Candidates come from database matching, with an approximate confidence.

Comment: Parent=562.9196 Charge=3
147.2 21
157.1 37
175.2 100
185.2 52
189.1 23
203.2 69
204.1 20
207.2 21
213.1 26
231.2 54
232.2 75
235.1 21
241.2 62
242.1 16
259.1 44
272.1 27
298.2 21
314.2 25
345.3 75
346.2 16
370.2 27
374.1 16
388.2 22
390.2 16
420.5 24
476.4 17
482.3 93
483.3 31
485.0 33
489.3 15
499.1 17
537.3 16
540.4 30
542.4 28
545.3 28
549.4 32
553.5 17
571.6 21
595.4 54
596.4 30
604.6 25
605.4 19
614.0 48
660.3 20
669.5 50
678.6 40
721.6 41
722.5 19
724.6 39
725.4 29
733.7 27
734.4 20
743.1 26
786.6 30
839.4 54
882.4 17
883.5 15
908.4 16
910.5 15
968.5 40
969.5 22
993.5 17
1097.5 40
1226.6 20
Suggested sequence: TTEEEEEDELHIGR (confidence 99%)
Modified residues: none; Molecular formula: C68H107N19O31; Theoretical neutral mass: 1685.7380 Da; Error: -0.6 ppm; Bonds covered: 12 of 13; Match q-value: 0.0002; Source protein: Low-density lipoprotein receptor-related protein 8 (Lrp8, Q924X6); Location: 902-915; Taxon: Mus musculus; Measured neutral mass: 1685.737 Da; Order not shown by the fragments: none
Marked peaks:
147.2 21 ?
157.1 37 y1-H2O
175.2 100 y1
185.2 52 b2-H2O
189.1 23 ?
203.2 69 b2
204.1 20 ?
207.2 21 ?
213.1 26 ?
231.2 54 ?
232.2 75 y2
235.1 21 ?
241.2 62 ?
242.1 16 ?
259.1 44 ?
272.1 27 ?
298.2 21 y5++
314.2 25 b3-H2O
345.3 75 y3
346.2 16 ?
370.2 27 ?
374.1 16 ?
388.2 22 ?
390.2 16 ?
420.5 24 y7++
476.4 17 ?
482.3 93 y4
483.3 31 y4 isotope
485.0 33 y8++
489.3 15 ?
499.1 17 ?
537.3 16 ?
540.4 30 ?
542.4 28 ?
545.3 28 ?
549.4 32 y9++
553.5 17 ?
571.6 21 ?
595.4 54 y5
596.4 30 ?
604.6 25 ?
605.4 19 ?
614.0 48 y10++
660.3 20 ?
669.5 50 ?
678.6 40 y11++
721.6 41 ?
722.5 19 ?
724.6 39 y6
725.4 29 ?
733.7 27 ?
734.4 20 ?
743.1 26 y12++
786.6 30 ?
839.4 54 y7
882.4 17 ?
883.5 15 ?
908.4 16 ?
910.5 15 ?
968.5 40 y8
969.5 22 y8 isotope
993.5 17 ?
1097.5 40 y9
1226.6 20 y10

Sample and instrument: Sample source (organism): Mus musculus. Sample conditions: material: pancreatic cancer cells; genotype: wild type (parental); extract: cell surface biotinylation enrichment. Digestion of the proteins employed trypsin. The mass spectrometer used was Orbitrap Fusion Lumos, with HCD as the fragmentation method. Expect fragment mass errors of up to 0.5 m/z.